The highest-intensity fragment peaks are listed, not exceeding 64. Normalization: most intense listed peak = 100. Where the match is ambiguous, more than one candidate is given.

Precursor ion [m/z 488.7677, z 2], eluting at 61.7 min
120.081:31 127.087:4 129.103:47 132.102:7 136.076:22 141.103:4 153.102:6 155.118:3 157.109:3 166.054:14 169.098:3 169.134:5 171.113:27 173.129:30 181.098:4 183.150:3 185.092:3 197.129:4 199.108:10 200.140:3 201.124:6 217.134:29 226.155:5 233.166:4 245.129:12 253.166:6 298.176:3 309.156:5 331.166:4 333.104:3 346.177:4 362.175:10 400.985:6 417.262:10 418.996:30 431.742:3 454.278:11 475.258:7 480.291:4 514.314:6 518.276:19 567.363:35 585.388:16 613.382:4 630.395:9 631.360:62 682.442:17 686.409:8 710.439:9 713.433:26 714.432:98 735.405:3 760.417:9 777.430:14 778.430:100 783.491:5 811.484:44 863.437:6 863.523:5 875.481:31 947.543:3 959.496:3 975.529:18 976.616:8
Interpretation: TPFIRPVM(+15.99), very high, 99%
Theoretical neutral mass: 975.5212 Da
Error: -0.3 ppm
Bond coverage: 6 of 7
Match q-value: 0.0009
Protein: Importin-7 (IPO7, O95373)
Order not shown by the fragments: P6-V7
Identified fragments:
imm F 120.081
y(1)+ 166.054
a(2)+ 171.113
b(2)-H2O+ 181.098
b(2)+ 199.108
y(2)-CH4SO+ 201.124
y(3)-CH4SO+ 298.176
b(3)+ 346.177
y(3)+ 362.175
int. FIR 417.262
y(4)-CH4SO+ 454.278
int. PFIR 514.314
y(4)+ 518.276
y(5)-CH4SO+ 567.363
y(5)+ 631.360
int. PFIRPV 710.439
y(6)-CH4SO+ 714.432
y(6)+ 778.430
a(7)+ 783.491
b(7)+ 811.484
y(7)+ 875.481

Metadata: Sample from Homo sapiens. Recorded for this sample: material: lung tumor tissue; clinical group: non-small cell lung carcinoma; extract: MHC class I immunoprecipitation (W6/32), eluted peptides. Prep note: protease digestion skipped. Acquired on orbitrap.